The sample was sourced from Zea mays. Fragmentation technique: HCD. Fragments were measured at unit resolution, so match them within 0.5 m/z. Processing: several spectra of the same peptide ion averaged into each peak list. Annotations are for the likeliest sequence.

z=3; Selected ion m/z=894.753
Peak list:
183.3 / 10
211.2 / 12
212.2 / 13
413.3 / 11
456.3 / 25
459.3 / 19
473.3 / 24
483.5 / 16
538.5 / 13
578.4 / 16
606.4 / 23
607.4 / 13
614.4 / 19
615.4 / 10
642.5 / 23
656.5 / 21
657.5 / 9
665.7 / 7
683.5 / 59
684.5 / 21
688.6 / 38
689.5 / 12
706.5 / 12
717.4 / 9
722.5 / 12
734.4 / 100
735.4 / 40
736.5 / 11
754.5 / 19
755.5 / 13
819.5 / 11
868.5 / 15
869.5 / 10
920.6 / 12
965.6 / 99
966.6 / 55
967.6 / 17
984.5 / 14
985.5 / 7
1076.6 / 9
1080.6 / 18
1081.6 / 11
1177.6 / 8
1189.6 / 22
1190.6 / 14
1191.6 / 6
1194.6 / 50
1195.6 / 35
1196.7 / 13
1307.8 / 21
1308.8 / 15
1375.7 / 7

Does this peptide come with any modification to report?
Yes. What should be reported: oxidation on M9.

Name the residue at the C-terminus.
Lysine (K).

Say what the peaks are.
734.4 = b6 | 965.6 = y8 | 683.5 = y5 | 966.6 = y8 isotope | 1194.6 = y10 | 735.4 = b6 isotope | 688.6 = b11^2+ | 1195.6 = y10 isotope | 456.3 = y3-NH3 | 473.3 = y3 | 606.4 = b5 | 1189.6 = b10 | 684.5 = y5 isotope | 1307.8 = y11 | 754.5 = y6 | 459.3 = b4 | 1080.6 = y9 | 483.5 = y8^2+ | 578.4 = a5 | 1308.8 = y11 isotope | 868.5 = y7 | 1190.6 = b10 isotope | 538.5 = b9^2+ | 706.5 = a6 | 1081.6 = y9 isotope | 869.5 = y7 isotope | 717.4 = b6-NH3 | 1177.6 = y10-NH3 | 1375.7 = b11

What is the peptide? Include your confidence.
{"TGYHFQPPM[Oxidation]NWINDPNAPLYYK": "98%"}